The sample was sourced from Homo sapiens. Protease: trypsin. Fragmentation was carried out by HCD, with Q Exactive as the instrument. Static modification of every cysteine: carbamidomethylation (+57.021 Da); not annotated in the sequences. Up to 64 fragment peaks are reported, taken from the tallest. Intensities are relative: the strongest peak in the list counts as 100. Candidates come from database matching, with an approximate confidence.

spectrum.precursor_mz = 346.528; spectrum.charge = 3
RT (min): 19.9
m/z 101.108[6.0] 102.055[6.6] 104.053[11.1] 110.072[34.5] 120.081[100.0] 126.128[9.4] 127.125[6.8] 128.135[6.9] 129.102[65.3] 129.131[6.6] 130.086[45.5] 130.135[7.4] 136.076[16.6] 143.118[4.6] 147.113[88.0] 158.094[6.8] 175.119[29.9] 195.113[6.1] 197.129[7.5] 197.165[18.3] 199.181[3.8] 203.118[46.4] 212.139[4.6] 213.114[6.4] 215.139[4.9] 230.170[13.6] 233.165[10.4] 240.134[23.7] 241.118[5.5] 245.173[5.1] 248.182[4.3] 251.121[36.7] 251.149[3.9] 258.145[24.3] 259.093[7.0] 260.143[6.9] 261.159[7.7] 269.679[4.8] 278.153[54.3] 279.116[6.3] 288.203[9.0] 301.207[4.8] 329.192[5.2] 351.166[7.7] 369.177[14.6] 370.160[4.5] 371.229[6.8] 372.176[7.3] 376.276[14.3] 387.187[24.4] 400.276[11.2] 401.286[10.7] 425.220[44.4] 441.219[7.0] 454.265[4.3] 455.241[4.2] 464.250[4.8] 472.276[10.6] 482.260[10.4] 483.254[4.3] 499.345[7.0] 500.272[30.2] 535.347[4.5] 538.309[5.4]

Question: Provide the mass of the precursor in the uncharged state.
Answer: It is 1036.562 Da, since (m/z − 1.00728) × 3 gives that value.

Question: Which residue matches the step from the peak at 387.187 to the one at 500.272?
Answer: gap=113.085; residue=leucine or isoleucine (L/I); residue mass=113.084

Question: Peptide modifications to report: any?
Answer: Nope.

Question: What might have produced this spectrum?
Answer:
1. KEELLFMK - 99%

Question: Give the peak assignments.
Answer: y1 147.113, y2 278.153, y3 425.220, y3 2+ 213.114, y4 538.309, y7 2+ 455.241, b2 258.145, b3 387.187, b4 500.272, y1-H2O 129.102, y1-NH3 130.086, y2-H2O 260.143, b2-H2O 240.134, b2-NH3 241.118, b3-H2O 369.177, b3-NH3 370.160, b4-H2O 482.260, a1 101.108, a4 472.276, int(LF-CO) 233.165, int(FM-CO) 251.121, int(EE) 259.093, int(LF) 261.159, int(FM) 279.116, int(EEL) 372.176, immonium E 102.055, immonium M 104.053, immonium F 120.081

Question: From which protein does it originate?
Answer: Keratin, type I cytoskeletal 18 (KRT18, P05783), residues 207 to 214.

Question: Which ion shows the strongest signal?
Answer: m/z 120.081 is immonium F: the immonium ion of phenylalanine.